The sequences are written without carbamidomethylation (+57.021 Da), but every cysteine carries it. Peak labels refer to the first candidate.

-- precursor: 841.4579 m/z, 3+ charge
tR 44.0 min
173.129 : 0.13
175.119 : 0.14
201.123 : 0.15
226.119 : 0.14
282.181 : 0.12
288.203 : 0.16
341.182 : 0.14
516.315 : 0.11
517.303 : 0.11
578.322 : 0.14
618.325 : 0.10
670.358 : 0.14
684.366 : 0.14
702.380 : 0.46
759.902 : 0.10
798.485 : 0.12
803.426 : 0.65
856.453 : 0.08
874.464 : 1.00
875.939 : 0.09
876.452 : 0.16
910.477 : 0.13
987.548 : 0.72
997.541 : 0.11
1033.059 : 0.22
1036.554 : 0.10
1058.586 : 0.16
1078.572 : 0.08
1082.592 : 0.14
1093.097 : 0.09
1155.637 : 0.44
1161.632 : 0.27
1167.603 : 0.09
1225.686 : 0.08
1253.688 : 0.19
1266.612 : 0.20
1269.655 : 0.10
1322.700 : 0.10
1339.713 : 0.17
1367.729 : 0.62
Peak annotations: {"173.129": "a2", "175.119": "y1", "201.123": "b2", "282.181": "internal PAL", "288.203": "y2", "341.182": "b4-H2O", "516.315": "y4", "578.322": "y11(2+)", "684.366": "b14(2+)", "702.380": "y6", "759.902": "b16-NH3(2+)", "798.485": "b8", "803.426": "y7", "856.453": "y8-H2O", "874.464": "y8", "987.548": "y9", "997.541": "y19(2+)", "1033.059": "y20(2+)", "1058.586": "y10", "1082.592": "y21(2+)", "1155.637": "y11", "1161.632": "y23(2+)", "1225.686": "a13", "1253.688": "b13", "1322.700": "y13-H2O", "1367.729": "b14"}
Candidate peptides:
1. VTGTVAIRPEGTANPALATGEVELR [99%]
Modifications: none | Formula: C108H184N32O37 | Theoretical neutral mass: 2521.3500 Da | Error: +0.7 ppm | Matched intensity: 80% | Backbone bonds with an ion: 15 of 24 | Taxon: Frankia alni | Measured neutral mass: 2521.352 Da | Stretches of unproven order: V1-T2, G3-T4, I7-R8, P9-A13, G20-E21, V22-E23

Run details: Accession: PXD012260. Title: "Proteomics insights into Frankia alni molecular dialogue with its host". Species: Frankia alni ACN14a. The sample: strain: ACN14a. Proteolysis: trypsin. The instrument used was Q Exactive.